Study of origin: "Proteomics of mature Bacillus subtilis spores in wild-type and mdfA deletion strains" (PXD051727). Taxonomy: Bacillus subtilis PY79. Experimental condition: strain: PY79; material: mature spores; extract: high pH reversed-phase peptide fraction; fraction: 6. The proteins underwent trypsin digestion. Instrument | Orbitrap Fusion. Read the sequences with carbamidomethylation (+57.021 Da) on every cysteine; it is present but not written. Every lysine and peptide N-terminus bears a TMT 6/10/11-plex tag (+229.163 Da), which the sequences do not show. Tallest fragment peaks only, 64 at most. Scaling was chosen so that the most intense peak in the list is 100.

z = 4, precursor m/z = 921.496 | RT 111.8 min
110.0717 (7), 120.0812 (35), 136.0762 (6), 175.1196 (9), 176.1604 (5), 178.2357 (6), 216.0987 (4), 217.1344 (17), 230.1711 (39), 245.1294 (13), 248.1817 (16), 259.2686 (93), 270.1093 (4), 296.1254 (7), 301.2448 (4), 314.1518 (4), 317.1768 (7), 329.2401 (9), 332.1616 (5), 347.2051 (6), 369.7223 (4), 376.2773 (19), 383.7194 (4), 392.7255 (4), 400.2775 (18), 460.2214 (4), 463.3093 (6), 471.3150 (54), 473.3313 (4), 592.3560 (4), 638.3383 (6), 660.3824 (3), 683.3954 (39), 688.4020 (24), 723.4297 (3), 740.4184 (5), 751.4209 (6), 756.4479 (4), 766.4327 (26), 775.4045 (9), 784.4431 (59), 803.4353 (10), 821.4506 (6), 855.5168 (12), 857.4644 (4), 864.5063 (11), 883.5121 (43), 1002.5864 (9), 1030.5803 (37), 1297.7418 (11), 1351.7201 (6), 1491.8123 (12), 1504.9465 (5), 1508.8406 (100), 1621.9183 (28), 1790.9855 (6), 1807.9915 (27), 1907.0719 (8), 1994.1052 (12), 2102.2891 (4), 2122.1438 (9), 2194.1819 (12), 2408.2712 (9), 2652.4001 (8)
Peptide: VAAPDTVFPFSQAESVWLPNHKDVLETAR
Chance of being right: 99%
Close rivals: -
Modified residues: only the fixed ones
Molecular formula: C163[13C]8H262N40[15N]2O48
Share of listed intensity explained: 69%
Cleavages seen: 17 of 28
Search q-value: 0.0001
Fragment matches:
110.0717 7 imm(H)
120.0812 35 imm(F)
136.0762 6 none
175.1196 9 y1+
176.1604 5 none
178.2357 6 none
216.0987 4 int(SQ)
217.1344 17 int(FP-CO)
230.1711 39 tag ion
245.1294 13 int(FP)
248.1817 16 none
259.2686 93 none
270.1093 4 none
296.1254 7 none
301.2448 4 a1+
314.1518 4 int(PFS-H2O)
317.1768 7 none
329.2401 9 b1+
332.1616 5 int(PFS)
347.2051 6 y3+
369.7223 4 none
376.2773 19 none
383.7194 4 none
392.7255 4 none
400.2775 18 b2+
460.2214 4 int(PFSQ)
463.3093 6 none
471.3150 54 b3+
473.3313 4 none
592.3560 4 none
638.3383 6 none
660.3824 3 none
683.3954 39 b5+
688.4020 24 y6+
723.4297 3 none
740.4184 5 none
751.4209 6 none
756.4479 4 a6+
766.4327 26 b6-H2O+
775.4045 9 none
784.4431 59 b6+
803.4353 10 y7+
821.4506 6 int(PNHKD)
855.5168 12 a7+
857.4644 4 none
864.5063 11 none
883.5121 43 b7+
1002.5864 9 a8+
1030.5803 37 b8+
1297.7418 11 y9+
1351.7201 6 none
1491.8123 12 y11-NH3+
1504.9465 5 none
1508.8406 100 y11+
1621.9183 28 y12+
1790.9855 6 y13-NH3+
1807.9915 27 none
1907.0719 8 y14+
1994.1052 12 y15+
2102.2891 4 none
2122.1438 9 none
2194.1819 12 y17+
2408.2712 9 none
2652.4001 8 none